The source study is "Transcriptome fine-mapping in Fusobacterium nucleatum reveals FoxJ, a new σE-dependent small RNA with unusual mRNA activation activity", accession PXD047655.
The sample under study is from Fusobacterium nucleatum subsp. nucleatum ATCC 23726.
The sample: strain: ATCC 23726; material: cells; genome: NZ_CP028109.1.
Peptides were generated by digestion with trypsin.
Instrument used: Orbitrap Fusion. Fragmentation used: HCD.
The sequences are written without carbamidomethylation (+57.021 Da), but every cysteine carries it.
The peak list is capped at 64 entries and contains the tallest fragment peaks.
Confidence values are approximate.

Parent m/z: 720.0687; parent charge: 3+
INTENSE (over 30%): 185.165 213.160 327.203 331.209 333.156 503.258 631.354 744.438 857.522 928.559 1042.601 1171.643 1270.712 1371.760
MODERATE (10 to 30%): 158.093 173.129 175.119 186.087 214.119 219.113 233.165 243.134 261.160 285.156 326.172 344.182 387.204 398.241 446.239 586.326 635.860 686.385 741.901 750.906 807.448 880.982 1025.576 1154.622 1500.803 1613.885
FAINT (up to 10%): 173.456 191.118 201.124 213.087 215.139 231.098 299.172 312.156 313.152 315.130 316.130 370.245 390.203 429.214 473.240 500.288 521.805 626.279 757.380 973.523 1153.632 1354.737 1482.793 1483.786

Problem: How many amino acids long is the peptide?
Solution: Residues: 20.

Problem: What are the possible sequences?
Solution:
1) LVNAFLETVENALLKGDGVR (near certain)

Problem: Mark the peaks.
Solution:
  158.093 y1-NH3
  173.129 internal TV-CO
  175.119 y1
  185.165 a2
  186.087 internal NA
  191.118 internal AF-CO
  201.124 internal TV
  213.087 internal ET-H2O
  213.160 b2
  214.119 internal VN
  215.139 internal LE-CO
  219.113 internal AF
  231.098 internal ET
  233.165 internal FL-CO
  243.134 internal LE
  261.160 internal FL
  285.156 internal VNA
  299.172 internal NAL
  315.130 internal ENA
  326.172 internal LET-H2O
  327.203 b3
  331.209 y3
  333.156 internal NAF
  344.182 internal LET
  370.245 a4
  390.203 internal FLE
  398.241 b4
  429.214 y4-NH3
  446.239 y4
  503.258 y5
  521.805 y10++
  586.326 y11++
  631.354 y6
  635.860 y12++
  686.385 y13++
  741.901 y14-H2O++
  744.438 y7
  750.906 y14++
  807.448 y15++
  857.522 y8
  880.982 y16++
  928.559 y9
  973.523 y18++
  1025.576 y10-NH3
  1042.601 y10
  1153.632 y11-H2O
  1154.622 y11-NH3
  1171.643 y11
  1270.712 y12
  1354.737 y13-NH3
  1371.760 y13
  1482.793 y14-H2O
  1483.786 y14-NH3
  1500.803 y14
  1613.885 y15